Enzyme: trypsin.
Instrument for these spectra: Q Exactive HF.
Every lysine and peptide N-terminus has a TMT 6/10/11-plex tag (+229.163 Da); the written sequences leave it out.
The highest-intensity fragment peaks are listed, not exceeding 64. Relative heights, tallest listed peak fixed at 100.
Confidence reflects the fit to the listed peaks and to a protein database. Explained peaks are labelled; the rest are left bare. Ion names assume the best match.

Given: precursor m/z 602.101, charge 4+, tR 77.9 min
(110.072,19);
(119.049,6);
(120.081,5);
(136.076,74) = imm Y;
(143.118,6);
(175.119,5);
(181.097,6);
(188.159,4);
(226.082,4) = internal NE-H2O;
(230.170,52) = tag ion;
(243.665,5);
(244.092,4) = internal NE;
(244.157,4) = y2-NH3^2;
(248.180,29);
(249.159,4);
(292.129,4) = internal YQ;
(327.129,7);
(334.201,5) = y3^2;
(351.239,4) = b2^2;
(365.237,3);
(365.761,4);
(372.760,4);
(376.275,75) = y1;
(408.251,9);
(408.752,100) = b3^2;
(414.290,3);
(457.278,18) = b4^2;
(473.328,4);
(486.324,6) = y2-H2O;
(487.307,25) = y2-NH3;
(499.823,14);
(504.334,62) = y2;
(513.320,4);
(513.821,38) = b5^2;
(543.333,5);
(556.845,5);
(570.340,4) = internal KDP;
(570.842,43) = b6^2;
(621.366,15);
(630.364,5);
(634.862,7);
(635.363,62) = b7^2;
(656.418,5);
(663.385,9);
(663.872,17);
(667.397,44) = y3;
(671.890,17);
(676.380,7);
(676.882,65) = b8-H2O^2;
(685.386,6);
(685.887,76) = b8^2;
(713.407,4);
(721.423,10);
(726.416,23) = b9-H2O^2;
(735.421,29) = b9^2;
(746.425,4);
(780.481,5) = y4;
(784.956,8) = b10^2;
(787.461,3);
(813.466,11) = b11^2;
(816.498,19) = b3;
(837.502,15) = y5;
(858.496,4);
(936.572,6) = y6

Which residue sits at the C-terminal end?
Lysine [K].

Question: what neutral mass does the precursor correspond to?
Applying (m/z − 1.00728) × 4 yields 2404.375 Da.

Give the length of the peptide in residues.
The peptide is 15 residues long.

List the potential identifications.
NKDPLNETVVGLYQK
Confidence: confident

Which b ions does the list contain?
b2, b3, b4, b5, b6, b7, b8, b9, b10 and b11.

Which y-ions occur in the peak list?
y1, y2, y3, y4, y5 and y6.

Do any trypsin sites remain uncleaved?
The peptide has 1, after K2.